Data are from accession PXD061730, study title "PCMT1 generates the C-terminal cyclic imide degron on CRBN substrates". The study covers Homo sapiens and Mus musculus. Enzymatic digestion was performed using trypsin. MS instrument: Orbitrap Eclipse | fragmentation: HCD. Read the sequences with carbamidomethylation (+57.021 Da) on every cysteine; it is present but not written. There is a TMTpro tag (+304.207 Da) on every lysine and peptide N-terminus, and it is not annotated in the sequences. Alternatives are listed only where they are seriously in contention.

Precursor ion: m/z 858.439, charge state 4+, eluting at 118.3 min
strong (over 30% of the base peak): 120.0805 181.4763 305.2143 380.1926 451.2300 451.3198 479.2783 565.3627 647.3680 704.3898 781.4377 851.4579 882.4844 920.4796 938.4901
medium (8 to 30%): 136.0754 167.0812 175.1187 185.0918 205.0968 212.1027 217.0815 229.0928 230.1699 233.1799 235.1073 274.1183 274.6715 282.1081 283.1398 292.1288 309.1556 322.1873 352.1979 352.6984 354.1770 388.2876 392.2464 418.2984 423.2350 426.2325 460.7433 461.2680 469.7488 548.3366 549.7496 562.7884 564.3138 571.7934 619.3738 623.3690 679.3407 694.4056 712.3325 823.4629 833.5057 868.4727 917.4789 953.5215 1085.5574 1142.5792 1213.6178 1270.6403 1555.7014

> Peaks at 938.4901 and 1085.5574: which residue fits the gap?
Gap of 147.0673 observed, consistent with residue mass 147.0684 for phenylalanine (F).

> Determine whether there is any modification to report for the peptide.
None.

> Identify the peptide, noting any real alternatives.
SSPAGFSFGAGVNNPPNAAIDTTATSENK
Match probability: 99%

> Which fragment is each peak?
{"y1": 451.3198, "y2": 565.3627, "y3": 694.4056, "y4": 781.4377, "y5": 882.4844, "y6": 953.5215, "y15^2": 917.4789, "b1": 392.2464, "b2": 479.2783, "b4": 647.3680, "b5": 704.3898, "b6": 851.4579, "b7": 938.4901, "b8": 1085.5574, "b9": 1142.5792, "b10": 1213.6178, "b11": 1270.6403, "y2-17^2": 274.6715, "b2-18": 461.2680, "b7-18": 920.4796, "a3": 548.3366, "a4": 619.3738, "a6": 823.4629, "int(SP-18)": 167.0812, "int(SP)": 185.0918, "int(GF)": 205.0968, "int(NP)": 212.1027, "int(DT)": 217.0815, "int(NN)": 229.0928, "int(FS)": 235.1073, "int(GFS-18)": 274.1183, "int(PNA)": 283.1398, "int(GFS)": 292.1288, "int(NPP)": 309.1556, "int(PNAA)": 354.1770, "int(PPNA)": 380.1926, "int(PPNAA)": 451.2300, "int(PPNAAI)": 564.3138, "Imm-F": 120.0805, "cleaved tag": 305.2143}